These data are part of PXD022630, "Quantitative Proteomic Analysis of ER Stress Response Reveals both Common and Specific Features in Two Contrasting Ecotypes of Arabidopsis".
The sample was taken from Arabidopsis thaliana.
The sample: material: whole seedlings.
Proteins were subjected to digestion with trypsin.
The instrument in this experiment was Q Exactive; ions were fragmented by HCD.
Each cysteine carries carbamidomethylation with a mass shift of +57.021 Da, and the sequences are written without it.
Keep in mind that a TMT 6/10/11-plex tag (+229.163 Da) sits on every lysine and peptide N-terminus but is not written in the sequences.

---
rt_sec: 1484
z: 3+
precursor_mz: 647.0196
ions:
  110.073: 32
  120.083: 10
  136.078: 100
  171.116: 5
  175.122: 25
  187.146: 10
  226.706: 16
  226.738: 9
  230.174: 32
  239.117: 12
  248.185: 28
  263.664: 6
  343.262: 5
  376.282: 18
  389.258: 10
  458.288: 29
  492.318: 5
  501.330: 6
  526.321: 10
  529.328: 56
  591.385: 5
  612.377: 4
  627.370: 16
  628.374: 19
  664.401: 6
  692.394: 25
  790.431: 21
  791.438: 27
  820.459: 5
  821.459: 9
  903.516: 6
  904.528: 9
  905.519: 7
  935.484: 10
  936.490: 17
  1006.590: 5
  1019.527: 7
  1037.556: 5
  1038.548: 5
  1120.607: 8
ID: IDAYQDTLYTHTLR
ID confidence: 0.99
Other candidates: -
Modified residues: only the fixed ones | Chemical formula: C84[13C]4H136N21[15N]O27 | Mass error: +16.5 ppm | Backbone bonds with an ion: 12 of 13 | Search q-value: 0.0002 | Neutral mass: 1938.037 Da | Order taken from the database: T12-L13
Fragment assignments:
  175.122 y1
  389.258 y3
  526.321 y4
  263.664 y4++
  627.370 y5
  790.431 y6
  903.516 y7
  343.262 b1
  458.288 b2
  529.328 b3
  692.394 b4
  820.459 b5
  935.484 b6
  501.330 a3
  664.401 a4
  239.117 internal-TH
  110.073 imm H
  136.078 imm Y
  230.174 cleaved tag